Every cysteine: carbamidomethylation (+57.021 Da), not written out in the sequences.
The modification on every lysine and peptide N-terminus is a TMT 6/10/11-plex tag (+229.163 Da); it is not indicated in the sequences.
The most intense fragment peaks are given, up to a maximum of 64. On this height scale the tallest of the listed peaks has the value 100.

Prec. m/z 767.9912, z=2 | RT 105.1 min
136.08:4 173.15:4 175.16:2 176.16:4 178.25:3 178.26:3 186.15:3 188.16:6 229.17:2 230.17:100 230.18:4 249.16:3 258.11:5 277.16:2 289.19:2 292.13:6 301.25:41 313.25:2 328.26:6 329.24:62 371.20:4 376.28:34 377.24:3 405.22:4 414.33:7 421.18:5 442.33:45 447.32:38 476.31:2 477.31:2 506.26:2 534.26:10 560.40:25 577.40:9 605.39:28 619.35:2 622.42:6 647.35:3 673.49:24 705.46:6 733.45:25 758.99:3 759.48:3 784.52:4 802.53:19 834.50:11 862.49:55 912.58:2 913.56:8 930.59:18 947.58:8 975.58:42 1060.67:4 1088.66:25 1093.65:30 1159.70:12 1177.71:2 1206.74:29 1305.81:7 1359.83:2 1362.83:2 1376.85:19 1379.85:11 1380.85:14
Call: VLYQELLAK - 0.99
Molecular formula: C67[13C]8H125N13[15N]2O18; Bonds covered: 8 of 8; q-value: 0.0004; From protein: Prokaryotic membrane lipoprotein lipid attachment site profile (Dhaf_0273, B8G0S2); Position in protein: 48-56; Protein's organism: Desulfitobacterium hafniense
Peaks accounted for: 136.08 -> Imm-Y, 230.17 -> whole tag, 249.16 -> LY-CO internal, 258.11 -> QE internal, 277.16 -> LY internal, 292.13 -> YQ internal, 301.25 -> a1, 329.24 -> b1, 371.20 -> QEL internal, 376.28 -> y1, 405.22 -> LYQ internal, 414.33 -> a2, 421.18 -> YQE internal, 442.33 -> b2, 447.32 -> y2, 534.26 -> LYQE internal, 560.40 -> y3, 577.40 -> a3, 605.39 -> b3, 673.49 -> y4, 705.46 -> a4, 733.45 -> b4, 758.99 -> parent-H2O^2, 759.48 -> parent-NH3^2, 784.52 -> y5-H2O, 802.53 -> y5, 834.50 -> a5, 862.49 -> b5, 912.58 -> y6-H2O, 913.56 -> y6-NH3, 930.59 -> y6, 947.58 -> a6, 975.58 -> b6, 1060.67 -> a7, 1088.66 -> b7, 1093.65 -> y7, 1159.70 -> b8, 1206.74 -> y8

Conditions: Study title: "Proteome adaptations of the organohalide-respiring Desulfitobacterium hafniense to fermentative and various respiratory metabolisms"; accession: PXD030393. Source organism: Desulfitobacterium hafniense DCB-2. Experimental condition: strain: DCB-2; material: cells; extract: OFF-Gel peptide fraction; fraction: 06. The protease used was trypsin. How were the spectra acquired? On Orbitrap Fusion Lumos, using HCD.